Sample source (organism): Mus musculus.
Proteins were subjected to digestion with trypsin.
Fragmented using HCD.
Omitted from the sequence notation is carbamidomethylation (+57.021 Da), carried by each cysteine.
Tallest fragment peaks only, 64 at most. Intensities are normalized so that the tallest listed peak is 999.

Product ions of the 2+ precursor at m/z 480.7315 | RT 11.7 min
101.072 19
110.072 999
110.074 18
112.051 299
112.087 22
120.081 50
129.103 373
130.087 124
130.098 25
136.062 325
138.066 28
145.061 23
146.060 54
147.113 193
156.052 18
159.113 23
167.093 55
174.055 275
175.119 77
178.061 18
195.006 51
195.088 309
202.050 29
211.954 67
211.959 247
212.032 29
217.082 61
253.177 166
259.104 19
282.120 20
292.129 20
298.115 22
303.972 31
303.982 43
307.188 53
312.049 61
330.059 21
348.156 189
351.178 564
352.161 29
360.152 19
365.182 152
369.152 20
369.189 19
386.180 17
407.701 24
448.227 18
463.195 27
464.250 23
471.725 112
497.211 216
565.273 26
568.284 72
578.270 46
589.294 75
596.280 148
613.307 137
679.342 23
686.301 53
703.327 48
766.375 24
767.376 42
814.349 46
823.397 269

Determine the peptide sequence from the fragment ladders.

For the precursor at m/z 480.7315 in charge state 2+, the neutral mass is 959.448 Da.

Series: y; read from: C-terminus; start: water plus a proton (19.018):
y1 147.113: +128.095 = K
y? 365.182: +218.069 = a gap consistent with A + M(+15.99), or M + S
y? 464.250: +99.068 = V
y? 679.342: +215.092 = a gap consistent with N + T, or Q + S
y? 766.375: +87.033 = S
y? 823.397: +57.022 = G
Subtracting the last y ion from MH+: 137.06 = H

b series (read from the N-terminus; start 1.007, a proton):
b2 195.088: +194.081 = a gap consistent with G + H
b3 282.120: +87.032 = S
b4 369.152: +87.032 = S
b5 497.211: +128.059 = Q
b6 596.280: +99.069 = V
b? 814.349: +218.069 = a gap consistent with A + M(+15.99), or M + S
From the last b ion to the whole peptide (MH+, less water): 128.10 = K

What the steps support is HGSSQV[gap 218.069]K; they leave the rest open.

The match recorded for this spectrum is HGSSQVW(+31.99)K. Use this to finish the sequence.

218.069: W(+31.99), 218.069 by calculation
The whole peptide comes to 959.446 Da, against 959.448 measured.

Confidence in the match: 90%
Fragment annotation:
110.072: Imm-H
129.103: y1-H2O
195.088: b2
823.397: y7
497.211: b5
147.113: y1
348.156: y2-NH3
365.182: y2
596.280: b6
130.087: y1-NH3
471.725: precursor-H2O++
568.284: a6
167.093: a2
814.349: b7
578.270: b6-H2O
766.375: y6
145.061: internal GS
679.342: y5
464.250: y3
282.120: b3
369.152: b4
101.072: Imm-Q
360.152: internal GSSQ